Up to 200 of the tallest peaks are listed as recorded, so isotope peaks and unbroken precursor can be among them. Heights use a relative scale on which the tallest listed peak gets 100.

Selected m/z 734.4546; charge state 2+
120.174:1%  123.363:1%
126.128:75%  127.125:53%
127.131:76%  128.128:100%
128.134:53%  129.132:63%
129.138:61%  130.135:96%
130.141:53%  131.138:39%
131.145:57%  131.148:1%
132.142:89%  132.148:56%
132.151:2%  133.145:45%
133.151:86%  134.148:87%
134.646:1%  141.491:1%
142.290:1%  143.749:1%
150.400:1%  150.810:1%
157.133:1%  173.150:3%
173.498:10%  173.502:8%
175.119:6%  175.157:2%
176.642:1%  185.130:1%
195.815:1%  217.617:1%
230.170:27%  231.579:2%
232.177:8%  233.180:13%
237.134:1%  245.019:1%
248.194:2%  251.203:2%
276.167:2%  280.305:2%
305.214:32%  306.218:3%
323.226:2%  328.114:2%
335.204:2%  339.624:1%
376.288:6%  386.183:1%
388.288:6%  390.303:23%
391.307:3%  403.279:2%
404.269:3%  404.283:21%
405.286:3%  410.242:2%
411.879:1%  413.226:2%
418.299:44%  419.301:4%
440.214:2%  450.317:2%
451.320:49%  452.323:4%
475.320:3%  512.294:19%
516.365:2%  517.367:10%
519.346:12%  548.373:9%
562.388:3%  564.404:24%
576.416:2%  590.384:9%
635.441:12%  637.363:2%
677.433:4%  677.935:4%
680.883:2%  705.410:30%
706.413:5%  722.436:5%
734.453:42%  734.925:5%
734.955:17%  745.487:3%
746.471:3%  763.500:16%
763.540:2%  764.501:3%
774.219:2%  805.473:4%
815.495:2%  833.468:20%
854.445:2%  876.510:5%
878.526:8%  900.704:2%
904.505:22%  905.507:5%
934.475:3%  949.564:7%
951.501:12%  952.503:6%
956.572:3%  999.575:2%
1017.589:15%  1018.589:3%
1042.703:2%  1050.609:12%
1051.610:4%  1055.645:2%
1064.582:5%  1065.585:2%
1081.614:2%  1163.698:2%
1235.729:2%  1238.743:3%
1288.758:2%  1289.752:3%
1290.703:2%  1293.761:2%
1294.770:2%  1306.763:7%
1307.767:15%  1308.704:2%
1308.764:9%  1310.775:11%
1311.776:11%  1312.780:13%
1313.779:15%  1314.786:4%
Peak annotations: 126.128 -> reporter; 127.125 -> reporter; 127.131 -> reporter; 128.128 -> reporter; 128.134 -> reporter; 129.132 -> reporter; 129.138 -> reporter; 130.135 -> reporter; 130.141 -> reporter; 131.138 -> reporter; 131.145 -> reporter; 131.148 -> reporter; 132.142 -> reporter; 132.148 -> reporter; 132.151 -> reporter; 133.145 -> reporter; 133.151 -> reporter; 134.148 -> reporter; 157.133 -> internal AL-CO; 185.130 -> internal AL; 305.214 -> cleaved tag; 306.218 -> cleaved tag isotope; 390.303 -> a1; 391.307 -> a1 isotope; 418.299 -> b1; 419.301 -> b1 isotope; 451.320 -> y1; 452.323 -> y1 isotope; 519.346 -> b2; 562.388 -> a3; 564.404 -> y2; 590.384 -> b3; 635.441 -> y3; 705.410 -> b4; 706.413 -> b4 isotope; 734.453 -> parent(2+); 734.955 -> parent(2+) isotope; 745.487 -> y4-H2O; 746.471 -> y4-NH3; 763.500 -> y4; 764.501 -> y4 isotope; 805.473 -> a5; 833.468 -> b5; 876.510 -> a6; 878.526 -> y5; 904.505 -> b6; 905.507 -> b6 isotope; 949.564 -> y6; 999.575 -> b7-H2O; 1017.589 -> b7; 1018.589 -> b7 isotope; 1050.609 -> y7; 1051.610 -> y7 isotope
ID: [TMTpro]-ITADQALK[TMTpro]
Chance of being right: 99%
Alternatives: none in contention
Chemical formula: C53[13C]14H116N12[15N]4O19
Calculated monoisotopic mass: 1466.8954 Da
Mass error: -0.5 ppm
Cleavages seen: 7 of 7
Protein match: Calcium/calmodulin-dependent protein kinase type II subunit gamma (Camk2g, P11730)
Protein's organism: Rattus norvegicus
Precursor neutral mass: 1466.895 Da
Order not shown by the fragments: none

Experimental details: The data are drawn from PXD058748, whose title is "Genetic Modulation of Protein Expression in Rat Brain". This sample is of Rattus norvegicus origin. Sample conditions: material: whole brain. Digested with trypsin. Instrument and fragmentation method: Orbitrap Fusion, HCD.